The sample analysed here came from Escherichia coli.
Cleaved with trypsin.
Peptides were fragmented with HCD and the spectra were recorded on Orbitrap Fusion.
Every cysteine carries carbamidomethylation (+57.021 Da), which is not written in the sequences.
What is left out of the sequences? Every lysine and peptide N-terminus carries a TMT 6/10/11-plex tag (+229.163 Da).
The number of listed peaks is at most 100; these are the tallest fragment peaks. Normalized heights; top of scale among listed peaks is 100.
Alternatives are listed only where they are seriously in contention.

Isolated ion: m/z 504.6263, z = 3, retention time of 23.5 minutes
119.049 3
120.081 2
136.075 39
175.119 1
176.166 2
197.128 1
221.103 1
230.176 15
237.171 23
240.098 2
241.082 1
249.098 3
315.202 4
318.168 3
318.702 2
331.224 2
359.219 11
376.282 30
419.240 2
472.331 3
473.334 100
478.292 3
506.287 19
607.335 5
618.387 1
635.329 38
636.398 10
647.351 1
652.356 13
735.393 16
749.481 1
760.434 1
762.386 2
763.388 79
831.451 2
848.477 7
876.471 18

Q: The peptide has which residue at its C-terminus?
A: The residue is lysine (K).

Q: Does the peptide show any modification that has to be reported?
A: No.

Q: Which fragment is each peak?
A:
376.282,y1 +K
473.334,y2 +P
237.171,y2^2
636.398,y3 +Y
318.702,y3^2
749.481,y4 +I
359.219,b1 +E
506.287,b2 +F
635.329,b3 +E
763.388,b4 +Q
876.471,b5 +I
618.387,y3-H2O
331.224,a1
478.292,a2
607.335,a3
735.393,a4
848.477,a5
120.081,Imm-F
136.075,Imm-Y

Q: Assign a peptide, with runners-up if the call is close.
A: EFEQIYPK (99%)

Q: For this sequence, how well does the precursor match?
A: The m/z calculates to 504.6219, so the error is +8.8 ppm.

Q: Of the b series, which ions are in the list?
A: b1, b2, b3, b4 and b5.

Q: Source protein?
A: Glycerol kinase (glpK, P0A6F4), residues 35 to 42.